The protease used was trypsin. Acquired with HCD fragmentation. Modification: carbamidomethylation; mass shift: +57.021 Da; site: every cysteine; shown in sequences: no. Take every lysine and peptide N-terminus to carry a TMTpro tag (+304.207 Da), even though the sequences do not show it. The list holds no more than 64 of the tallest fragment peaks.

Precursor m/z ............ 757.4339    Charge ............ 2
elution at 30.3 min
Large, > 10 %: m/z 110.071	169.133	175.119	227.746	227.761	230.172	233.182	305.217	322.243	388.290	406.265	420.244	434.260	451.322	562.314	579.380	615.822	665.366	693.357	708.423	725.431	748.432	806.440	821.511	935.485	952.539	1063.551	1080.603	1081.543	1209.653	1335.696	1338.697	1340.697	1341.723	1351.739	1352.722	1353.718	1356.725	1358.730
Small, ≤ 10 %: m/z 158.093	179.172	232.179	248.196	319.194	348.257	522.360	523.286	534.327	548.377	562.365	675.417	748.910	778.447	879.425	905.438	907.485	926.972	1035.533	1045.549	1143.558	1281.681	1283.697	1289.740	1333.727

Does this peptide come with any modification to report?
None to report.

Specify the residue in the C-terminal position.
The residue is lysine (K).

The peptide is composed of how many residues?
Residue count: 7.

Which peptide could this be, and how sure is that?
EQMLEQK
Est. probability: 0.99
Runners-up: none

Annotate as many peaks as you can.
305.22 = cleaved tag, 406.27 = a1, 434.26 = b1, 451.32 = y1, 534.33 = a2, 562.31 = b2, 579.38 = y2, 665.37 = a3, 693.36 = b3, 708.42 = y3, 748.43 = precursor-H2O^2, 748.91 = precursor-NH3^2, 778.45 = a4, 806.44 = b4, 821.51 = y4, 907.49 = a5, 935.49 = b5, 952.54 = y5, 1045.55 = b6-H2O, 1063.55 = b6, 1080.60 = y6

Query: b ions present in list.
b1, b2, b3, b4, b5 and b6.

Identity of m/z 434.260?
The peak at m/z 434.260 comes from b1, that is, the first residue (E), charge 1+.

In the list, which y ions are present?
y1, y2, y3, y4, y5 and y6.

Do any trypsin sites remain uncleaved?
None present.